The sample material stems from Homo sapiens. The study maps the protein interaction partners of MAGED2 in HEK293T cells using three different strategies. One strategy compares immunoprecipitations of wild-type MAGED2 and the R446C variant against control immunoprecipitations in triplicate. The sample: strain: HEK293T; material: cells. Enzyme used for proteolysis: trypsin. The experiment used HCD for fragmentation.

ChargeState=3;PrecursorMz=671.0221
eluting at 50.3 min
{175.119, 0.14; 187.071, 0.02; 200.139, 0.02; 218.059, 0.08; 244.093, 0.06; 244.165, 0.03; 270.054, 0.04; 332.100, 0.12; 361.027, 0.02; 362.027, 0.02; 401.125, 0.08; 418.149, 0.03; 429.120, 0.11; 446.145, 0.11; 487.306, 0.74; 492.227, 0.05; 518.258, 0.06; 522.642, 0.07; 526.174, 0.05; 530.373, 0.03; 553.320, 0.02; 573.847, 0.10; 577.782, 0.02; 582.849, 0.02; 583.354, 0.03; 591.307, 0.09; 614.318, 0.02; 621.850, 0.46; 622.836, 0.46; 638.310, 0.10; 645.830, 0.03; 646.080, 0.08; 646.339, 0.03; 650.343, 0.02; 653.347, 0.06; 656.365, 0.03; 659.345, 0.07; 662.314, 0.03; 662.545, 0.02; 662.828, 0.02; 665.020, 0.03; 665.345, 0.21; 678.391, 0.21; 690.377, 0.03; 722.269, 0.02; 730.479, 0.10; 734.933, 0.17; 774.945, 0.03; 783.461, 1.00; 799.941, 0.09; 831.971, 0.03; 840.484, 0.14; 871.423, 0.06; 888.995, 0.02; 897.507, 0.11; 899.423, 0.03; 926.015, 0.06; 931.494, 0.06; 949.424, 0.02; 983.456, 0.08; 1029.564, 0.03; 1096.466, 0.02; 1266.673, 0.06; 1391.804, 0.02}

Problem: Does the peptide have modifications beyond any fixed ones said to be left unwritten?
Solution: Yes, report carbamidomethylation on C1.

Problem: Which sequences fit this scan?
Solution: C[Carbamidomethyl]GNNPLIGRPNKVTTVDR (confidence 0.99)

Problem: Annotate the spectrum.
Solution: 783.461 -> y(14) 2+, 621.850 -> y(11) 2+, 665.345 -> precursor-NH3 3+, 678.391 -> y(12) 2+, 734.933 -> y(13) 2+, 840.484 -> y(15) 2+, 175.119 -> y(1), 332.100 -> b(3), 429.120 -> b(4)-NH3, 446.145 -> b(4), 897.507 -> y(16) 2+, 591.307 -> y(5), 218.059 -> b(2), 926.015 -> y(17) 2+, 526.174 -> b(5)-NH3, 774.945 -> y(14)-NH3 2+, 690.377 -> y(6), 418.149 -> a(4), 1029.564 -> y(9), 831.971 -> y(15)-NH3 2+, 665.020 -> precursor-H2O 3+, 888.995 -> y(16)-NH3 2+

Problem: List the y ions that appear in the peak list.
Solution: y1, y5, y6, y9, y11, y12, y13, y14, y15, y16 and y17.

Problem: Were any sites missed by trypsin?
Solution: 1 skipped, after K12.

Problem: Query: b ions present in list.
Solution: b2, b3 and b4.